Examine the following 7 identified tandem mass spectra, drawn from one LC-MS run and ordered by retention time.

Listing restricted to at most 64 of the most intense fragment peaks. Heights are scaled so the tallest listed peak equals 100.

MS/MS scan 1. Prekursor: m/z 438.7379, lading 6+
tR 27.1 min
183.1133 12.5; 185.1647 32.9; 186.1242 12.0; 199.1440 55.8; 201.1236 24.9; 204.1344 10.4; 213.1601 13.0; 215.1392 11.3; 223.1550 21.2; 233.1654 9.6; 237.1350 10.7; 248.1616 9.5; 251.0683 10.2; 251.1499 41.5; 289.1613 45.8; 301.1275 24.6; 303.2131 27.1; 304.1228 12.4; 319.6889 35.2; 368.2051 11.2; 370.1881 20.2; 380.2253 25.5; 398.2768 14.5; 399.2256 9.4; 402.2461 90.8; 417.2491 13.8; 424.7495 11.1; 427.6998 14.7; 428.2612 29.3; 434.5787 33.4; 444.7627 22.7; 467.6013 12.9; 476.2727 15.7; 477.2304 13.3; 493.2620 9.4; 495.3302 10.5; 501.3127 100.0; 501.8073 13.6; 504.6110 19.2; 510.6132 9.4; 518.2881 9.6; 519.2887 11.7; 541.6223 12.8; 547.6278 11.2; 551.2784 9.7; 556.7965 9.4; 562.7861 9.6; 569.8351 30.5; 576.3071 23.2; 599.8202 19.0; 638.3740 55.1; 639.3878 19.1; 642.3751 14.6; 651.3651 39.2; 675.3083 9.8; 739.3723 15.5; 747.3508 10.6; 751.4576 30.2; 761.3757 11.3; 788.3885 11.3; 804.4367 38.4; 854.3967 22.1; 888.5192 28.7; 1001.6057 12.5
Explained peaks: 185.1647 = int(VI-CO), 186.1242 = int(GK), 199.1440 = b2, 213.1601 = int(VI), 223.1550 = int(HL-CO), 237.1350 = int(HV), 251.1499 = int(HL), 289.1613 = y3, 301.1275 = int(YH), 319.6889 = y6++, 380.2253 = y10+++, 402.2461 = y4, 434.5787 = y11+++, 444.7627 = y8++, 467.6013 = y12+++, 501.3127 = y5, 510.6132 = y13+++, 569.8351 = y10++, 638.3740 = y6, 651.3651 = y11++, 751.4576 = y7, 888.5192 = y8, 1001.6057 = y9
Possible sequences:
1) VVINDGKEGGQEVYHLHIHVLGGR with an M+1 precursor (good, 95%)
Share of listed intensity explained: 57%; Backbone bonds with an ion: 12 of 23; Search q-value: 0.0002

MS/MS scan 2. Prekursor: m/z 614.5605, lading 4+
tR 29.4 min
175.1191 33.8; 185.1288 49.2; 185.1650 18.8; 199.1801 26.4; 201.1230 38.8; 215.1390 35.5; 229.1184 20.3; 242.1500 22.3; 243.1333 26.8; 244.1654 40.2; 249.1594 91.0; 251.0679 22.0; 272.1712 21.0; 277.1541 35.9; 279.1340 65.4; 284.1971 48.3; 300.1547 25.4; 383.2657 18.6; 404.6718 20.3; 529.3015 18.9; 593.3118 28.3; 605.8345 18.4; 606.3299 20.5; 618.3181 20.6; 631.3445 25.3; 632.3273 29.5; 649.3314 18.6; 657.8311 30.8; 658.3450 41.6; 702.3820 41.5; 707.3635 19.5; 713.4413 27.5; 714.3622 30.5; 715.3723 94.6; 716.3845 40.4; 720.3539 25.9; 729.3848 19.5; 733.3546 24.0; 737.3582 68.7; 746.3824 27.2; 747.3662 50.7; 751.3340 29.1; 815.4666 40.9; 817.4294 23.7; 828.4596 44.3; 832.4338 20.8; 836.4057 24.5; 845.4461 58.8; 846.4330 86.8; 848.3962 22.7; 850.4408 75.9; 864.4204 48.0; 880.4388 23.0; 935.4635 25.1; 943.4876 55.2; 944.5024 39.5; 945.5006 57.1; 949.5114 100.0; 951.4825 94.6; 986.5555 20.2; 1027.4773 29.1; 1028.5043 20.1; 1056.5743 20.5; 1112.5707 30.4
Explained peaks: 175.1191 = y1, 272.1712 = y2, 300.1547 = int(IGE), 529.3015 = y4, 593.3118 = y10++, 657.8311 = y11++, 658.3450 = y5, 714.3622 = y12++, 715.3723 = y6, 747.3662 = b13-H2O++, 751.3340 = b7, 828.4596 = y7, 864.4204 = b8, 943.4876 = y8, 1027.4773 = b9, 1056.5743 = y9
Possible sequences:
1) KHPDADSLYLEEIDIGEEKPR with an M+1 precursor (firm, 99%)
Share of listed intensity explained: 25%; Backbone bonds with an ion: 13 of 20; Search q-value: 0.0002; From protein: Tyrosine--tRNA ligase (PMEA_00009030, A0AAU9WPR4)

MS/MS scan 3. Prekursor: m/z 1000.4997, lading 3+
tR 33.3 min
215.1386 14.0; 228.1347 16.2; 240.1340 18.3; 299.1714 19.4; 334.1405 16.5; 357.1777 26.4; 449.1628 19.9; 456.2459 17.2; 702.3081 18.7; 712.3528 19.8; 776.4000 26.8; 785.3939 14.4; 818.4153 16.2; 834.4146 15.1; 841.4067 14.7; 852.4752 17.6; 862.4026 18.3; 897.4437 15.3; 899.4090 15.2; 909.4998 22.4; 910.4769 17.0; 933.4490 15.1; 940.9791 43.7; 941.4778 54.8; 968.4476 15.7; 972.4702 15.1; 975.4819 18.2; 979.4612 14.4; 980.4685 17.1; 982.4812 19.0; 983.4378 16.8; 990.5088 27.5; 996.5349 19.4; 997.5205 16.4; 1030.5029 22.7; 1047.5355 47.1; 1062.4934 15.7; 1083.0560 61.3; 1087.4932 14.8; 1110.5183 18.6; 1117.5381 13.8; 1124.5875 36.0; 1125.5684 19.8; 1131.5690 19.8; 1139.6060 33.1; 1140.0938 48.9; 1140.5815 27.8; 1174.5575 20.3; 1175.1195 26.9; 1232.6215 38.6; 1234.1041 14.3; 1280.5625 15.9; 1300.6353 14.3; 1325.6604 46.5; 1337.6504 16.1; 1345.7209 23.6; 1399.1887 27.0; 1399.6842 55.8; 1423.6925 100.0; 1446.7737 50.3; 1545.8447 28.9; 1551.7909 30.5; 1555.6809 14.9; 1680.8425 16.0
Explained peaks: 299.1714 = int(LAN), 334.1405 = int(FGE), 702.3081 = b7-H2O, 712.3528 = y14++, 776.4000 = y15++, 852.4752 = y8, 897.4437 = y17++, 909.4998 = y9, 940.9791 = y18++, 941.4778 = y18++ isotope, 990.5088 = y19++, 996.5349 = y10, 1047.5355 = y20++, 1083.0560 = y21++, 1117.5381 = b11, 1124.5875 = y11, 1139.6060 = y22++, 1175.1195 = y23++, 1232.6215 = y24++, 1300.6353 = b13-NH3, 1325.6604 = y26++, 1399.1887 = y27++, 1399.6842 = y27++ isotope, 1423.6925 = y14, 1551.7909 = y15, 1680.8425 = y16
Possible sequences:
1) SIFGEDALANVSIEKPSDQSGPSVTGHVR with an M+2 precursor (firm, 99%)
Share of listed intensity explained: 53%; Backbone bonds with an ion: 17 of 28; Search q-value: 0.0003

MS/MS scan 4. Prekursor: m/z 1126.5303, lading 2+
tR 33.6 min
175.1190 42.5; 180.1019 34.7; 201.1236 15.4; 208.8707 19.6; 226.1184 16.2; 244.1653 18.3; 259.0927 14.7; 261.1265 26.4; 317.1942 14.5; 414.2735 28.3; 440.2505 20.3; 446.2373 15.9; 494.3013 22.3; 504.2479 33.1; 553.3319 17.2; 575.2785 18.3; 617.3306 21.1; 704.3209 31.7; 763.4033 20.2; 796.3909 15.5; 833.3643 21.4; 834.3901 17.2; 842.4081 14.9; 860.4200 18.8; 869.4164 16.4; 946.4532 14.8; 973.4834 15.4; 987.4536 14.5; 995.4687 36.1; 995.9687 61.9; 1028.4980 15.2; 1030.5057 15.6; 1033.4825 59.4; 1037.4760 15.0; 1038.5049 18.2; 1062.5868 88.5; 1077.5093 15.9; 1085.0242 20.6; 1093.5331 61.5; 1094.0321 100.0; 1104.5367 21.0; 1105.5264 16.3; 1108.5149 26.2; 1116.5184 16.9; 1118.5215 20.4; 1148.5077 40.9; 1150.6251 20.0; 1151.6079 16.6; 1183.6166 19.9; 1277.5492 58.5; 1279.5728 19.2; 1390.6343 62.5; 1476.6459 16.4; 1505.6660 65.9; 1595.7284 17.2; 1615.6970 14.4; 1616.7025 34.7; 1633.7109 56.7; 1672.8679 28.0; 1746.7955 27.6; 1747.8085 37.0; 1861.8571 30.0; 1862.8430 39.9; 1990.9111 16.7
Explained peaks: 175.1190 = y1, 201.1236 = int(SL), 259.0927 = int(EE), 261.1265 = b2, 317.1942 = y3, 440.2505 = b4-CH4SO, 446.2373 = y4, 504.2479 = b4, 553.3319 = b5-CH4SO, 575.2785 = y5, 617.3306 = b5, 704.3209 = y6, 833.3643 = y7, 842.4081 = b7-H2O, 860.4200 = b7, 946.4532 = y8, 995.4687 = y17++, 995.9687 = y17++ isotope, 1033.4825 = y9, 1093.5331 = prec-CH4SO++, 1094.0321 = prec-CH4SO++ isotope, 1116.5184 = prec-H2O++, 1148.5077 = y10, 1277.5492 = y11, 1390.6343 = y12, 1505.6660 = y13, 1615.6970 = y14-H2O, 1616.7025 = y14-NH3, 1633.7109 = y14, 1746.7955 = y15, 1747.8085 = y15 isotope
Possible sequences:
1) LM(+15.99)KDIQDLEDSLEEEEAAR with an M+2 precursor (firm, 99%)
Share of listed intensity explained: 59%; Backbone bonds with an ion: 15 of 18; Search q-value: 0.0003

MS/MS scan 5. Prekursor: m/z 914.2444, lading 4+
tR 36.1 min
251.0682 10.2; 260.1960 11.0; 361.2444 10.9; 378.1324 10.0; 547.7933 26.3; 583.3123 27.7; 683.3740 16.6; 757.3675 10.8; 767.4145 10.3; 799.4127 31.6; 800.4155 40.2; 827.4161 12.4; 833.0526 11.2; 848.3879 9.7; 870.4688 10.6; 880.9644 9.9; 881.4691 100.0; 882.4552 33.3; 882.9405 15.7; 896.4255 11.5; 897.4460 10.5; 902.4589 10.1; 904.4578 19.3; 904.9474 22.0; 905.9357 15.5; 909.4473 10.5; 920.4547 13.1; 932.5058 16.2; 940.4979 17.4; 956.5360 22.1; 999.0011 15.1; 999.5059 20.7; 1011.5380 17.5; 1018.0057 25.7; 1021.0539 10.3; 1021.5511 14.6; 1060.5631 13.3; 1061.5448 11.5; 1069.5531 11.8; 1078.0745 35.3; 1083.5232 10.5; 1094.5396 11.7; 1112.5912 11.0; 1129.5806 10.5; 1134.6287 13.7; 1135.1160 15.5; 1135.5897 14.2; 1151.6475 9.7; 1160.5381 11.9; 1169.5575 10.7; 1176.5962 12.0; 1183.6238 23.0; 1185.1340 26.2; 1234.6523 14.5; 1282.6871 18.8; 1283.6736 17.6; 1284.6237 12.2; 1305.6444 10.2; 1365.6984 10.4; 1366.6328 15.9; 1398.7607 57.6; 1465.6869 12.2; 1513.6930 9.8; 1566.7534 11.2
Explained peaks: 547.7933 = b11-H2O++, 583.3123 = b12-H2O++, 683.3740 = b14-H2O++, 827.4161 = b8, 870.4688 = b17++, 932.5058 = y8, 940.4979 = b9, 956.5360 = y17++, 1011.5380 = b10, 1021.0539 = y18++, 1021.5511 = y18++ isotope, 1060.5631 = y9, 1069.5531 = y19-NH3++, 1078.0745 = y19++, 1112.5912 = b11, 1134.6287 = y20++, 1183.6238 = b12, 1185.1340 = y21++, 1234.6523 = y22++, 1282.6871 = b13, 1283.6736 = y11-H2O, 1398.7607 = y12
Possible sequences:
1) AC(+57.02)GVSRPVIATAVTINEGSQLKPQIQSLQQSIEK with an M+3 precursor (good, 90%)
Share of listed intensity explained: 39%; Backbone bonds with an ion: 13 of 33; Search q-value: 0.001; From protein: Ribosomal protein eL8/eL30/eS12/Gadd45 domain-containing protein (PMEA_00026379, A0AAU9VUF8)

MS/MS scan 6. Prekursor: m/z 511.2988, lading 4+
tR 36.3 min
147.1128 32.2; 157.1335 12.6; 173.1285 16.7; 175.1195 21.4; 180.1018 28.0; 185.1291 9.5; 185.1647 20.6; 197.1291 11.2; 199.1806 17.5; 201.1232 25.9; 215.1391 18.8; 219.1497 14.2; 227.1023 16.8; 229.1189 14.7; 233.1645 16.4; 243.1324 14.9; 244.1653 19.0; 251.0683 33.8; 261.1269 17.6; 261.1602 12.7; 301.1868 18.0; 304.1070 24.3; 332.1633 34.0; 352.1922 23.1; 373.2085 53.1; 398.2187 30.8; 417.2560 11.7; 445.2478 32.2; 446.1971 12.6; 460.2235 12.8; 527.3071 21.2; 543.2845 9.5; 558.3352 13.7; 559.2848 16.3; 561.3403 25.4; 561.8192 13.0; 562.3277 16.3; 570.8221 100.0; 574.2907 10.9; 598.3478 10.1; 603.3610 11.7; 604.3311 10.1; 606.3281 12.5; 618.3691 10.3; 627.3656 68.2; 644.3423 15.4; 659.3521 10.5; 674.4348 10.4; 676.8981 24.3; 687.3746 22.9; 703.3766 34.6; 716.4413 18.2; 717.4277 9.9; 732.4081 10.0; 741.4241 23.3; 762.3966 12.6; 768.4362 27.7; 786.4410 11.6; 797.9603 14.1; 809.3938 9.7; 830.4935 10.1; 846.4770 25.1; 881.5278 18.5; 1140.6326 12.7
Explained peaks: 147.1128 = y1, 157.1335 = int(AL-CO), 173.1285 = int(IS-CO), 185.1291 = int(AL), 197.1291 = b2-CH4SO, 201.1232 = int(IS), 215.1391 = int(LE-CO), 227.1023 = int(PE), 229.1189 = int(EV), 243.1324 = int(LE), 261.1269 = b2, 332.1633 = b3, 373.2085 = y3, 417.2560 = a4, 445.2478 = b4, 527.3071 = y9++, 558.3352 = b5, 561.8192 = y10-H2O++, 570.8221 = y10++, 627.3656 = y11++, 676.8981 = y12++, 687.3746 = b6, 732.4081 = y13-H2O++, 741.4241 = y13++, 768.4362 = b7-H2O, 786.4410 = b7, 797.9603 = y14++, 1140.6326 = y10
Possible sequences:
1) LM(+15.99)ALLEVISGERLPKPEK with an M+3 precursor (firm, 99%)
Share of listed intensity explained: 53%; Backbone bonds with an ion: 10 of 17; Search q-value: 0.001

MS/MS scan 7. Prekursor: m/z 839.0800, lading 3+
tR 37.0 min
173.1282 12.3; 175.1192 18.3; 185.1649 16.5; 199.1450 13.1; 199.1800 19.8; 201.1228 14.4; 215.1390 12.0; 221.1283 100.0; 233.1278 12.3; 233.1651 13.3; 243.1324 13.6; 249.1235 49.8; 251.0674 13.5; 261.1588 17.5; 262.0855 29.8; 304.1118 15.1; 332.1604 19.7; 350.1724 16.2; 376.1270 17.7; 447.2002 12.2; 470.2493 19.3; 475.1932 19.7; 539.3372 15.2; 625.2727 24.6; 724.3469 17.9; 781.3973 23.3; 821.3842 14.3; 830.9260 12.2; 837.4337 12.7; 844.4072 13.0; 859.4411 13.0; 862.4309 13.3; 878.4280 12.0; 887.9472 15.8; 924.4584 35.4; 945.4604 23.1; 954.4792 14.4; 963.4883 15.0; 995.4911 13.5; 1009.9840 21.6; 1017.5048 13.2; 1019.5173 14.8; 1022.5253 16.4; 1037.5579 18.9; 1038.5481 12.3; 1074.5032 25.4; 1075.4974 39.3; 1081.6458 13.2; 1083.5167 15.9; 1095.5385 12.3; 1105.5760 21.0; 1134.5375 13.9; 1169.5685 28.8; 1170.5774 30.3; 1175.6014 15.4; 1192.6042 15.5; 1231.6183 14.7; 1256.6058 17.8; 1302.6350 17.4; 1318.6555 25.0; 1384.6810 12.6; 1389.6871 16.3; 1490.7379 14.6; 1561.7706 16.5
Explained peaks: 175.1192 = y1, 262.0855 = b2, 376.1270 = b3, 447.2002 = a4, 470.2493 = y4, 475.1932 = b4, 821.3842 = y15++, 844.4072 = y8, 954.4792 = y18-NH3++, 1019.5173 = y19++, 1105.5760 = y11-CH4SO, 1169.5685 = y11, 1170.5774 = y11 isotope, 1192.6042 = y12-CH4SO, 1256.6058 = b11, 1384.6810 = y13
Possible sequences:
1) TC(+57.02)NVLVALEQQSPDIAM(+15.99)GVHTGR with an M+3 precursor (good, 90%)
Share of listed intensity explained: 24%; Backbone bonds with an ion: 10 of 22; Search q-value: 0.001

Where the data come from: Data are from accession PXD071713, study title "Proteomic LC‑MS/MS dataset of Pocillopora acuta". This one is from Pocillopora acuta. Experimental condition: material: whole larvae (pool of 10); time: planula larva. enzyme=trypsin. Data were collected with HCD fragmentation on Q Exactive HF.